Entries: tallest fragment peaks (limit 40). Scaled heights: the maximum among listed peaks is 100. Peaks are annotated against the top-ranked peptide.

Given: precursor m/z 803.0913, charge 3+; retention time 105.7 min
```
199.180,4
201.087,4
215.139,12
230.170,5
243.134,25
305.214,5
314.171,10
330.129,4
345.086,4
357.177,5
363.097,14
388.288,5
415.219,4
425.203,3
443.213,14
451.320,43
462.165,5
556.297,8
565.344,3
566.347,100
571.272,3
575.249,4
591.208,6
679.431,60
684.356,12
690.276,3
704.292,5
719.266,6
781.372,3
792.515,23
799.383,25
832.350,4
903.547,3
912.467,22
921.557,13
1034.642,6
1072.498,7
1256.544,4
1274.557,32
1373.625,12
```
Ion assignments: internal-EA (201.087); a2 (215.139); b2 (243.134); whole tag (305.214); b3 (314.171); internal-EAE (330.129); internal-C(+57.02)SD-18 (345.086); internal-LQD (357.177); internal-C(+57.02)SD (363.097); a4 (415.219); b4-18 (425.203); b4 (443.213); y1 (451.320); internal-C(+57.02)SDV (462.165); b5 (556.297); y2 (566.347); y3 (679.431); b6 (684.356); b7-18 (781.372); y4 (792.515); b7 (799.383); y5-18 (903.547); b8 (912.467); y5 (921.557); y6 (1034.642); b9 (1072.498); b11-18 (1256.544); b11 (1274.557); b12 (1373.625)
Hits: {"IEAELQDIC(+57.02)SDVLELLDK(+304.21)": 0.99}
Modified residues: carbamidomethylation on C9 and a TMTpro tag on K18 | Elemental formula: C98[13C]7H176N22[15N]2O37S | Monoisotopic mass: 2406.2524 Da | Explained intensity: 91% | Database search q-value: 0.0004 | Protein match: 14-3-3 protein beta/alpha (Ywhab, P35213) | Residues: 88-105 | Organism: Rattus norvegicus | Order taken from the database: I1-E2, S10-D11

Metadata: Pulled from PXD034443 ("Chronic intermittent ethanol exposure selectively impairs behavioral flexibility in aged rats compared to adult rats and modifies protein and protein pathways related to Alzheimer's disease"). The sample was taken from Rattus norvegicus. Digested with trypsin. Mass spectrometer: Q Exactive HF.